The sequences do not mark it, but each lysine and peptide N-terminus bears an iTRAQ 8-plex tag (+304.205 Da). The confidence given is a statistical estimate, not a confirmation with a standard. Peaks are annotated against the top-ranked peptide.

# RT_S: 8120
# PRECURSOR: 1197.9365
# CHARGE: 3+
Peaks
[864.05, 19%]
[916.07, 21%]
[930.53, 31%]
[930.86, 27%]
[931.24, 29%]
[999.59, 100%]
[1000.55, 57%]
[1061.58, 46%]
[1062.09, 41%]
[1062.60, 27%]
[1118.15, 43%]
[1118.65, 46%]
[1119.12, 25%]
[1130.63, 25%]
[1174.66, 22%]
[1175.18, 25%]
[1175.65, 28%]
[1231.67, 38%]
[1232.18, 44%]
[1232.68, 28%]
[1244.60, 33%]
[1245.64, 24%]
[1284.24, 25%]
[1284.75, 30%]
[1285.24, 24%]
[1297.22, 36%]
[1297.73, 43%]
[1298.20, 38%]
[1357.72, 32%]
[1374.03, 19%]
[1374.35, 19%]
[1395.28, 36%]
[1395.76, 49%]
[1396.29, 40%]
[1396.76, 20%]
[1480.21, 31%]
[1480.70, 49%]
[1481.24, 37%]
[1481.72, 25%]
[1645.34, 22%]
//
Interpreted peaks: 999.59 -> y(8), 1130.63 -> y(9), 1244.60 -> y(10), 1357.72 -> y(11), 1061.58 -> b(12)²⁺, 1118.15 -> b(13)²⁺, 1174.66 -> b(14)²⁺, 1231.67 -> b(15)²⁺, 1297.22 -> b(16)²⁺, 1645.34 -> b(22)²⁺, 1000.55 -> y(8) 13C, 1245.64 -> y(10) 13C
Interpretation: NFNKEQQNAFYEILNMPNLNEEQR
Estimated probability: 90%
Elemental formula: C143[13C]14H243N43[15N]2O49S
Bond coverage: 6 of 23
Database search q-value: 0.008
Protein: Immunoglobulin G-binding protein A (spa, P38507)
Protein positions: 157-180
Protein's organism: Staphylococcus aureus
Neutral mass: 3590.788 Da
Cleavage: one end was not made by the enzyme

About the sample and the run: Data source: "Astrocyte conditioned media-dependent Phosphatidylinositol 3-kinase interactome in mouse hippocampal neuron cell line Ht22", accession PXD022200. Species sampled: Mus musculus. Conditions of this sample: strain: Ht22; material: cells; extract: PI3K p85 immunoprecipitate; mixed channels: astrocyte conditioned media x3, cell-free media x3, blocking-peptide negative control. Proteolytic enzyme: trypsin. Spectra were recorded on Orbitrap Fusion using CID fragmentation. Fragments were measured at unit resolution, so match them within 0.5 m/z.